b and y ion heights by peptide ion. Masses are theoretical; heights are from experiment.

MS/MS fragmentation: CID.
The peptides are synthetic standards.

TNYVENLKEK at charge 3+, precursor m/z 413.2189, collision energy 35
138.581 1 y2^2+
147.113 1 y1
202.629 1 y3^2+
216.098 13 b2
259.171 1 y4^2+
276.155 1 y2
316.192 2 y5^2+
379.161 4 b3
380.714 20 y6^2+
404.250 3 y3
430.248 13 y7^2+
478.230 1 b4
481.751 1 b8^2+
511.779 100 y8^2+
517.334 1 y4
546.272 1 b9^2+
568.801 10 y9^2+
607.272 1 b5
631.377 1 y5
721.315 1 b6
760.420 1 y6
834.399 1 b7
859.488 1 y7
962.494 1 b8

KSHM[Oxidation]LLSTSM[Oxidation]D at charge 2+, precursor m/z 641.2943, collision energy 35
216.134 3 b2
281.080 27 y2
307.160 1 b5^2+
353.193 7 b3
363.702 2 b6^2+
368.112 26 y3
407.218 5 b7^2+
457.742 4 b8^2+
469.160 18 y4
500.229 15 b4
501.258 20 b9^2+
533.731 19 y9^2+
556.192 63 y5
574.776 73 b10^2+
577.247 31 y10^2+
613.313 30 b5
669.276 15 y6
726.397 100 b6
782.360 14 y7
813.429 30 b7
914.476 28 b8
929.395 8 y8
1001.508 24 b9
1066.454 8 y9
1148.544 1 b10
1153.486 8 y10

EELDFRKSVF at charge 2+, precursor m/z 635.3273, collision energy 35
259.092 18 b2
265.155 7 y2
318.695 1 y5^2+
352.187 2 y3
372.177 3 b3
392.229 49 y6^2+
395.690 1 b6^2+
449.743 12 y7^2+
459.738 2 b7^2+
480.282 14 y4
487.203 7 b4
503.254 15 b8^2+
506.285 100 y8^2+
552.788 66 b9^2+
570.806 43 y9^2+
783.451 59 y6
790.373 8 b6
898.478 33 y7
918.468 19 b7
1005.500 6 b8
1011.562 17 y8
1104.568 3 b9
1140.605 2 y9

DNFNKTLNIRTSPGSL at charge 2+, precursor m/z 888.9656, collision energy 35
276.155 1 y3
373.208 19 y4
377.146 3 b3
460.240 4 y5
474.233 3 b8^2+
491.188 4 b4
529.304 1 y10^2+
561.288 2 y6
619.283 5 b5
643.875 5 y12^2+
659.349 1 b11^2+
700.896 13 y13^2+
702.865 5 b12^2+
717.389 35 y7
720.331 11 b6
751.392 2 b13^2+
774.431 18 y14^2+
779.902 3 b14^2+
823.418 18 b15^2+
830.473 19 y8
831.452 100 y15^2+
833.415 9 b7
944.516 40 y9
947.458 4 b8
1057.600 45 y10
1060.542 7 b9
1158.648 79 y11
1216.643 7 b10
1286.743 14 y12
1317.691 4 b11
1400.786 5 y13
1404.723 17 b12
1547.854 1 y14

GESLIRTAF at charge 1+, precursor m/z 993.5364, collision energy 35
338.171 1 y3
387.187 2 b4
494.272 3 y4
500.271 3 b5
607.356 4 y5
656.373 22 b6
720.440 4 y6
757.420 7 b7
807.472 100 y7
828.457 20 b8
936.515 1 y8

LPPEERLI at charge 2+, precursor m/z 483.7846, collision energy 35
211.144 22 b2
245.186 1 y2
308.197 1 b3
330.190 1 y5^2+
361.695 1 b6^2+
378.716 26 y6^2+
401.287 1 y3
418.237 6 b7^2+
427.243 97 y7^2+
437.239 1 b4
530.330 3 y4
566.282 1 b5
659.372 2 y5
722.383 1 b6
756.425 100 y6
835.467 1 b7
853.478 1 y7

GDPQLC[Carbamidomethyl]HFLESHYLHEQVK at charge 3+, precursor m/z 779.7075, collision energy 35
246.181 1 y2
252.145 1 y4^2+
374.240 3 y3
377.216 5 y6^2+
398.167 2 b4
458.748 2 y7^2+
478.208 5 b8^2+
503.282 6 y4
511.251 7 b5
527.277 4 y8^2+
534.750 2 b9^2+
570.793 14 y9^2+
599.271 3 b10^2+
635.315 3 y10^2+
640.341 100 y5
671.282 6 b6
691.857 12 y11^2+
711.317 17 b12^2+
753.425 9 y6
765.391 7 y12^2+
792.849 2 b13^2+
808.341 7 b7
833.920 13 y13^2+
849.391 6 b14^2+
913.936 26 y14^2+
916.489 12 y7
917.920 5 b15^2+
955.409 4 b8
970.478 27 y15^2+
1034.507 5 y16^2+
1046.471 6 b17^2+
1053.548 8 y8
1068.493 3 b9
1083.033 11 y17^2+
1096.005 18 b18^2+
1140.547 1 y18^2+
1140.580 1 y9
1197.536 6 b10
1284.568 2 b11
1382.706 1 y11
1421.627 1 b12

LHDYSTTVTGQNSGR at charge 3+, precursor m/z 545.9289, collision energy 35
175.119 13 y1
217.111 1 y4^2+
232.140 4 y2
251.150 5 b2
281.141 3 y5^2+
308.640 1 b5^2+
309.651 12 y6^2+
319.172 13 y3
360.175 71 y7^2+
366.177 1 b3
409.688 28 b7^2+
409.709 28 y8^2+
433.215 33 y4
459.222 61 b8^2+
460.233 10 y9^2+
509.746 87 b9^2+
510.757 43 y10^2+
529.241 50 b4
538.256 12 b10^2+
554.273 1 y11^2+
561.274 44 y5
602.286 27 b11^2+
616.273 2 b5
618.295 85 y6
635.805 1 y12^2+
659.307 23 b12^2+
693.318 1 y13^2+
702.823 16 b13^2+
717.320 7 b6
719.343 100 y7
731.334 4 b14^2+
761.848 2 y14^2+
818.368 30 b7
818.411 30 y8
917.436 40 b8
919.459 2 y9
1018.484 8 b9
1020.507 1 y10
1075.505 2 b10

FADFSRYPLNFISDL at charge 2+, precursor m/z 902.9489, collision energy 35
334.140 7 b3
334.161 7 y3
444.206 3 b7^2+
447.245 7 y4
481.208 3 b4
568.240 4 b5
594.313 13 y5
606.296 6 b10^2+
619.332 1 y10^2+
662.848 5 y11^2+
679.830 40 b11^2+
708.356 10 y6
724.341 28 b6
736.372 46 b12^2+
736.383 46 y12^2+
779.888 42 b13^2+
793.896 9 y13^2+
821.440 7 y7
829.415 20 y14^2+
837.402 100 b14^2+
887.405 56 b7
918.493 33 y8
984.457 5 b8
1081.556 22 y9
1097.542 23 b9
1211.584 34 b10
1237.658 4 y10
1324.690 4 y11
1358.653 19 b11
1471.737 22 b12
1471.758 22 y12
1558.769 1 b13
1586.785 2 y13

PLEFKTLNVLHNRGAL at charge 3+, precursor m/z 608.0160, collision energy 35
203.139 1 y2
211.144 6 b2
260.160 1 y3
334.185 8 y6^2+
340.187 8 b3
390.727 6 y7^2+
415.245 1 b7^2+
416.262 2 y4
440.262 3 y8^2+
472.266 2 b8^2+
487.255 5 b4
497.283 5 y9^2+
521.800 7 b9^2+
530.305 17 y5
553.825 4 y10^2+
578.342 4 b10^2+
615.350 2 b5
646.872 6 b11^2+
667.363 44 y6
668.396 32 y12^2+
703.893 2 b12^2+
716.398 2 b6
741.931 49 y13^2+
780.448 18 y7
806.452 100 y14^2+
810.454 1 b14^2+
829.482 2 b7
845.973 7 b15^2+
862.994 28 y15^2+
879.516 3 y8
943.525 2 b8
993.559 3 y9
1042.593 4 b9
1106.643 1 y10
1155.677 2 b10
1207.691 2 y11
1292.736 1 b11
1335.786 1 y12